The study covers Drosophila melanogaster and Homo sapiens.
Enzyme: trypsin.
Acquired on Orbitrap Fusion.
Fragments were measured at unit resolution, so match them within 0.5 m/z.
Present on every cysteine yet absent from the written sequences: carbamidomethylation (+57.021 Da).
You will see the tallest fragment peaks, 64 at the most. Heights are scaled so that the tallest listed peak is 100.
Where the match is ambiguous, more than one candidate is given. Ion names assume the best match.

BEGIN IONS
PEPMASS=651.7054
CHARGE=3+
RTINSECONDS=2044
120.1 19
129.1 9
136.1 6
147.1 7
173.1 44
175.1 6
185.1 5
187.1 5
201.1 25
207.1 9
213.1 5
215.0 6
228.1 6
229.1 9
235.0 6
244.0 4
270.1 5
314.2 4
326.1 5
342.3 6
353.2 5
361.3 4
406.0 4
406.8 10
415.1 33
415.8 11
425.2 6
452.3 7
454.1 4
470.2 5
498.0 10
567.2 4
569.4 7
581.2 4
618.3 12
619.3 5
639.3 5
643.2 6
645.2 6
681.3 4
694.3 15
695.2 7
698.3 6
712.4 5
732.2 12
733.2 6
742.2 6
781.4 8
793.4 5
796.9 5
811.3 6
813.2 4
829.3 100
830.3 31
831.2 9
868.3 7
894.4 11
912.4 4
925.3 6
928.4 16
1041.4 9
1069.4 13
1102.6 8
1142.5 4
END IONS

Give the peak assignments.
a2 173.1
y1 175.1
b2 201.1
y2-H2O 270.1
b3 314.2
b4-H2O 353.2
y7^2 415.1
b5-H2O 452.3
b5 470.2
b6 569.4
y5 618.3
y5 iso1 619.3
b7 698.3
y6 732.2
y6 iso1 733.2
b8-H2O 793.4
y7 829.3
y7 iso1 830.3
b9-H2O 894.4
b9 912.4
y8 928.4
y9 1041.4
y10 1142.5

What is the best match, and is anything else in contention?
SIIGVVELTIVPNSENLR - confident, 99%

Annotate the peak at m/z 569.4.
For m/z 569.4, the assignment is b6: the first 6 residues (SIIGVV), charge 1+.

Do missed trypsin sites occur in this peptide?
There are none.

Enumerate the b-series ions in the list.
b2, b3, b5, b6, b7 and b9.

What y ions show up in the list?
y1, y5, y6, y7, y8, y9 and y10.